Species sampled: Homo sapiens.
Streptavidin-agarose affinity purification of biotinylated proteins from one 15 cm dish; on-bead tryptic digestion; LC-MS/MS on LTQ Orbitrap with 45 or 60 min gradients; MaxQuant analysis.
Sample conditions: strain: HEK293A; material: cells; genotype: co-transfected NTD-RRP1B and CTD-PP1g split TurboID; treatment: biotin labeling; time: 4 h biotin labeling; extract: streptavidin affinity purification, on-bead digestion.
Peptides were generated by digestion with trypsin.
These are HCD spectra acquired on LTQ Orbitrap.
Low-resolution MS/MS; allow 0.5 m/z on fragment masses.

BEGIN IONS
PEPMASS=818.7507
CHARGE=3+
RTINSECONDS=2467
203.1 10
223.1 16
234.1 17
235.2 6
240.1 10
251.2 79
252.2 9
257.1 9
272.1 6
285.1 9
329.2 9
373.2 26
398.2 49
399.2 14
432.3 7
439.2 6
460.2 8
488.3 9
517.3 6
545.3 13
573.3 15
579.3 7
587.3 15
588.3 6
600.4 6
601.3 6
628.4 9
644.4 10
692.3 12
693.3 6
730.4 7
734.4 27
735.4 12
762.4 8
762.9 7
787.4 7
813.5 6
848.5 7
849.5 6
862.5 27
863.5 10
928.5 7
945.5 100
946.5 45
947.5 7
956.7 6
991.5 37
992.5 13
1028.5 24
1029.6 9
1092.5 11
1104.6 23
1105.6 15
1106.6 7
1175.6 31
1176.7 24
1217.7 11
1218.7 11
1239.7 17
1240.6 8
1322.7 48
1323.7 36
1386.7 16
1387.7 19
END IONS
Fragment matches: 272.1 -> y2+, 329.2 -> b3+, 373.2 -> y3+, 439.2 -> b4-H2O+, 488.3 -> y4+, 587.3 -> y5+, 588.3 -> y5+ isotope, 600.4 -> y10-H2O++, 734.4 -> y6+, 735.4 -> y6+ isotope, 787.4 -> b7-H2O+, 862.5 -> y7+, 863.5 -> y7+ isotope, 991.5 -> y8+, 992.5 -> y8+ isotope, 1092.5 -> b19++, 1104.6 -> y9+, 1105.6 -> y9+ isotope, 1106.6 -> b10+, 1217.7 -> y10+
Peptide: EAKKSFNDDAMLIEKFVDTPR
Confidence: almost certain
Molecular formula: C108H172N28O35S
Calculated monoisotopic mass: 2453.2261 Da
Error: +1.7 ppm
Intensity explained: 27%
Bond coverage: 11 of 20
From protein: Methylcrotonoyl-CoA carboxylase subunit alpha, mitochondrial (MCCC1, Q96RQ3)
Organism: Homo sapiens
Neutral mass: 2453.230 Da